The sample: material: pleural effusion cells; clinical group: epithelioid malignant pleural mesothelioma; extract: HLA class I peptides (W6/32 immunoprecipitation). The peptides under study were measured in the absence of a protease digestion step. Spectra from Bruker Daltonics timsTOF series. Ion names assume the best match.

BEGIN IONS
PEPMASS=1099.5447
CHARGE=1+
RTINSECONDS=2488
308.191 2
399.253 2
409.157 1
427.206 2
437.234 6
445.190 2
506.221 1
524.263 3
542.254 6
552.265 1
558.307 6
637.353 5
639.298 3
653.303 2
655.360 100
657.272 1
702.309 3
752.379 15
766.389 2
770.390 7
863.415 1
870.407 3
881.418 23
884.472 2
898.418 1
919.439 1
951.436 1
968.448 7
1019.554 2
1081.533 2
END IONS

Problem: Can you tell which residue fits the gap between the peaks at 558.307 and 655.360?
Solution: gap=97.053; residue=proline (P); residue mass=97.053

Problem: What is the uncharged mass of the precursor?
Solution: M = (m/z − 1.00728) × 1 = 1098.537 Da.

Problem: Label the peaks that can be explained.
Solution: y5 at 558.307; y6 +P at 655.360; y7 +D at 770.390; b4 at 445.190; b6 +PP at 639.298; b7 +I at 752.379; b8 +E at 881.418; b9 +S at 968.448; y6-H2O at 637.353; b8-H2O at 863.415; parent-H2O at 1081.533; int PPI at 308.191; int PPIE at 437.234; int PPIES at 524.263

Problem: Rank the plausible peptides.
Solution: SELDPPIESL
How sure: confident, 99%

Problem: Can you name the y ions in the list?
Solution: y5, y6 and y7.

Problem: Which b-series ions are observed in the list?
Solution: b4, b6, b7, b8 and b9.